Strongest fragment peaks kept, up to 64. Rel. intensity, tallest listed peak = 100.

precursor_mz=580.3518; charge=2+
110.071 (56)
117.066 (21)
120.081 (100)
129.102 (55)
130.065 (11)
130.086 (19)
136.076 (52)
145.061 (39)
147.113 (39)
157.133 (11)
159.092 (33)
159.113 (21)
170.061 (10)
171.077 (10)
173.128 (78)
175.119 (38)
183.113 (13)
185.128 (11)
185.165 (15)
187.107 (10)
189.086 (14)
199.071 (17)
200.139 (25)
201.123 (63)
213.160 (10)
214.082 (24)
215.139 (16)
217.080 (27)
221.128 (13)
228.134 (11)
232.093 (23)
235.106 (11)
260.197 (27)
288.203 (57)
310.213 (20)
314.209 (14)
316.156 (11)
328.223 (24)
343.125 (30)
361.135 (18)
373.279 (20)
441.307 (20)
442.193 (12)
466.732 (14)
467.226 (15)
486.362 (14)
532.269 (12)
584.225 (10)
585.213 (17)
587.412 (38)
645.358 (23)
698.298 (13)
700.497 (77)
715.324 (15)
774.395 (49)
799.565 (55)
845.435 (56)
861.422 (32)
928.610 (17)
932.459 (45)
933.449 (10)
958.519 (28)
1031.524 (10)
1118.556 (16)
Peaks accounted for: 147.113 y(1) +K, 260.197 y(2) +L, 373.279 y(3) +L, 486.362 y(4) +L, 587.412 y(5) +T, 700.497 y(6) +L, 799.565 y(7) +V, 928.610 y(8) +E, 145.061 b(2) +SG, 232.093 b(3) +S, 361.135 b(4) +E, 129.102 y(1)-H2O, 130.086 y(1)-NH3, 214.082 b(3)-H2O, 343.125 b(4)-H2O, 442.193 b(5)-H2O, 117.066 a(2), 310.213 int. LTL-H2O, 328.223 int. LTL, 441.307 int. LTLL
Match: SGSEVLTLLLK (confidence 0.99)
Monoisotopic mass: 1158.6860 Da
Backbone bonds with an ion: 9 of 10
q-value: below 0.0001
Source protein: Telomere-associated protein RIF1 (Rif1, Q6PR54)
Probably co-isolated: SLLAEIEDLR [z=2] - 175.119 y(1), 201.123 b(2), 288.203 y(2), 314.209 b(3), 532.269 y(4), 645.358 y(5), 774.395 y(6), 845.435 y(7), 958.519 y(8)

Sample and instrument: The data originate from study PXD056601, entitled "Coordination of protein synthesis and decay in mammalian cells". Organism of origin: Mus musculus. The sample was digested using trypsin. Fragment spectra were generated by HCD and measured on Orbitrap Exploris 480.